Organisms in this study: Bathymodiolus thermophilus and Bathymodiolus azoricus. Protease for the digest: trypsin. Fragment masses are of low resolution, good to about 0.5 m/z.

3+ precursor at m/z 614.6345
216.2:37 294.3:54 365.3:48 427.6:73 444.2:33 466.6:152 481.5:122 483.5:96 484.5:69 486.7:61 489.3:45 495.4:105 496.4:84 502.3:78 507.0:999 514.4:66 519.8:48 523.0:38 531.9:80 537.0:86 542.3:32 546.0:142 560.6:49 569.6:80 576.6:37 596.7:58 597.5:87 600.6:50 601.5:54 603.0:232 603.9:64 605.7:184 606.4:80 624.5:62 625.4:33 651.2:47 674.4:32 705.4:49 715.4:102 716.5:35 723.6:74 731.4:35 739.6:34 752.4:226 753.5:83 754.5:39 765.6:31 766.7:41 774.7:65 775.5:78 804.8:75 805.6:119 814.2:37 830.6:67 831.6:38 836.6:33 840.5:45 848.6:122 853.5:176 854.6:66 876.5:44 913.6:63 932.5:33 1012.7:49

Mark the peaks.
y2+ +FK	294.3
y3+ +A	365.3
y5+ +QM	624.5
y6+ +Q	752.4
y7+ +T	853.5
y10++ +GNL	569.6
b2+ +SK	216.2
b4+ +YY	542.3
b5+ +Y	705.4
b7+ +GN	876.5
b8++ +L	495.4
b9++ +T	546.0
b12++ +QQM	739.6
b14++ +AF	848.6
y5-H2O+	606.4
y9-H2O++	531.9
b9-H2O++	537.0
y5+ M+1	625.4
y6+ M+1	753.5
y7+ M+1	854.6

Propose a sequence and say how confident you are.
{"SKYYYGNLTQQMAFK": "99%"}

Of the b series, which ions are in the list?
b2, b4, b5, b7, b8, b9, b12 and b14.

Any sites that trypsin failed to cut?
No cut occurred after K2, so the count is 1.

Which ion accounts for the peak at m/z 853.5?
For m/z 853.5, the assignment is y7+: the last 7 residues (TQQMAFK), charge 1+.

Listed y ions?
y2, y3, y5, y6, y7 and y10.